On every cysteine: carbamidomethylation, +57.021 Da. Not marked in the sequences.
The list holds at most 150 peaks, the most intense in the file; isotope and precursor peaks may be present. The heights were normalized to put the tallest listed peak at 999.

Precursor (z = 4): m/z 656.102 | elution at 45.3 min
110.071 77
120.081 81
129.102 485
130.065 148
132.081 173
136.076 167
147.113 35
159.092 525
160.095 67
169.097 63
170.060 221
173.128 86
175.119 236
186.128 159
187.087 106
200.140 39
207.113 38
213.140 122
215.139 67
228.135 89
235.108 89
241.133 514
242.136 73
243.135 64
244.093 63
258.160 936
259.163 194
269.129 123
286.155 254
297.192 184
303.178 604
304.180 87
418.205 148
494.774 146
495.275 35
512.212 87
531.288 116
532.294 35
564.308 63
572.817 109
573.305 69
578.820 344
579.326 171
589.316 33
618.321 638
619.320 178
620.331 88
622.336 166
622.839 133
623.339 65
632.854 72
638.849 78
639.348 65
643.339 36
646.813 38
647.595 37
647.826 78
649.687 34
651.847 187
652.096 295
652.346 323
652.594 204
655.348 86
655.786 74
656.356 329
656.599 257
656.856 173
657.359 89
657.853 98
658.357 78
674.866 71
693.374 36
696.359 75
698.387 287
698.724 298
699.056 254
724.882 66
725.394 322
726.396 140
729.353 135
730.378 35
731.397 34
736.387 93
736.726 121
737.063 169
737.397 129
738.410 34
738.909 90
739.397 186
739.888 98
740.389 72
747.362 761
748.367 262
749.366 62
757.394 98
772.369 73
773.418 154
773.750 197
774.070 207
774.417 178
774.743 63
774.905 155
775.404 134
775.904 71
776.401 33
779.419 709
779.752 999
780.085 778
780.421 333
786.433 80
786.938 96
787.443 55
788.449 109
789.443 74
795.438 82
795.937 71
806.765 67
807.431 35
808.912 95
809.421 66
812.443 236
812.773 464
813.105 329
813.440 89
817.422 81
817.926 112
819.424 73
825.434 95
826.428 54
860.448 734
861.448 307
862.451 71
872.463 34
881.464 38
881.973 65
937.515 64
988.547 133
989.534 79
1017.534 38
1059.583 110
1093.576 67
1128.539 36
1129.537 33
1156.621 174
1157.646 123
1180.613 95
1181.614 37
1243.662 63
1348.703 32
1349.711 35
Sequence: WVQDFRLKAYASPAKLESIDGAR, firm
Modified residues: none | Chemical formula: C119H185N33O34 | Theoretical neutral mass: 2620.3762 Da | Intensity explained: 65% | Source protein: Glutamine amidotransferase-like class 1 domain-containing protein 1 (GATD1, Q8NB37) | Position in protein: 63-85 | Order taken from the database: Q3-D4, F5-K8, Y10-A11, G21-A22
What each peak is: y21+++ iso1 (779.752) | a2 (258.160) | y21+++ iso2 (780.085) | y7 (747.362) | y8 (860.448) | y21+++ (779.419) | y6 (618.321) | y3 (303.178) | Imm-W (159.092) | y22+++ iso1 (812.773) | y11++ (578.820) | y21+++ iso3 (780.421) | y22+++ iso2 (813.105) | prec-NH3++++ iso2 (652.346) | y8 iso1 (861.448) | y19+++ iso1 (698.724) | prec-NH3++++ iso1 (652.096) | y19+++ (698.387) | y7 iso1 (748.367) | b2 (286.155) | y19+++ iso2 (699.056) | y22+++ (812.443) | y1 (175.119) | prec-NH3++++ iso3 (652.594) | a2 iso1 (259.163) | prec-NH3++++ (651.847) | internal PAK (297.192) | y6 iso1 (619.320) | y11 (1156.621) | y11++ iso1 (579.326) | Imm-Y (136.076) | y12++ (622.336) | y15++ (774.905) | y4 (418.205) | y9++ (494.774) | y7-H2O (729.353) | y15++ iso1 (775.404) | y12++ iso1 (622.839) | y9 (988.547) | y5 (531.288) | b14++ iso1 (817.926) | y10 (1059.583) | b9++ (572.817) | b14-NH3++ (808.912) | internal AY (235.108) | y22+++ iso3 (813.440) | internal VQ (228.135) | b4-NH3 (512.212) | y3 iso1 (304.180) | Imm-F (120.081) | b14++ (817.422) | y8 iso2 (862.451) | y15++ iso2 (775.904) | internal LE-CO (215.139) | Imm-W iso1 (160.095) | y12++ iso2 (623.339) | b15++ iso1 (881.973) | internal LE (243.135) | b9-NH3++ (564.308) | internal PA (169.097) | internal QD (244.093) | y12 (1243.662) | y7 iso2 (749.366) | internal KA (200.140) | b15++ (881.464) | internal AY-CO (207.113) | y5 iso1 (532.294) | y14-H2O++ (730.378) | y9++ iso1 (495.275) | b15-H2O++ (872.463) | y15++ iso3 (776.401)

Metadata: The biological material was derived from Homo sapiens. Digest: trypsin. The data were collected using HCD fragmentation.